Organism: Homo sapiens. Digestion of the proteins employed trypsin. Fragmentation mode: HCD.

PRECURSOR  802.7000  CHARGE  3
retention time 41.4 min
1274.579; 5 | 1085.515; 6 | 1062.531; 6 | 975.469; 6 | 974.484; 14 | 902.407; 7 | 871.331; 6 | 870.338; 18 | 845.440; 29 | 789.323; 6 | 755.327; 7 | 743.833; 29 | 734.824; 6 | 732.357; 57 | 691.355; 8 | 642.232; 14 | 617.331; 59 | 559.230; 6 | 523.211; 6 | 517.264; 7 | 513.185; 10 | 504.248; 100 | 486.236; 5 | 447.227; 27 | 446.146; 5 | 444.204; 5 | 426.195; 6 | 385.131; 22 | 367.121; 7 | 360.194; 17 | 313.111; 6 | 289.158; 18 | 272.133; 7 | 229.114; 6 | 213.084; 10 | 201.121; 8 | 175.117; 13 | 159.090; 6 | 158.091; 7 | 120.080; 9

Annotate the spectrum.
120.08 is immonium F | 158.09 is y1-17 | 175.12 is y1 | 201.12 is a2 | 213.08 is PD internal | 229.11 is b2 | 272.13 is y3-17 | 289.16 is y3 | 360.19 is y4 | 385.13 is PDGD internal | 426.20 is b5-18 | 444.20 is b5 | 447.23 is y5 | 486.24 is y6-18 | 504.25 is y6 | 513.19 is PDGDQ internal | 559.23 is b6 | 617.33 is y7 | 642.23 is PDGDQE internal | 732.36 is y8 | 734.82 is y15-18^2+ | 743.83 is y15^2+ | 845.44 is y9 | 974.48 is y10 | 1085.52 is y11-17 | 1274.58 is y13

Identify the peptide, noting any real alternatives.
- LDGGTDITFPDGDQELDLGSAGGR - 99%

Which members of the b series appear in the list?
b2, b5 and b6.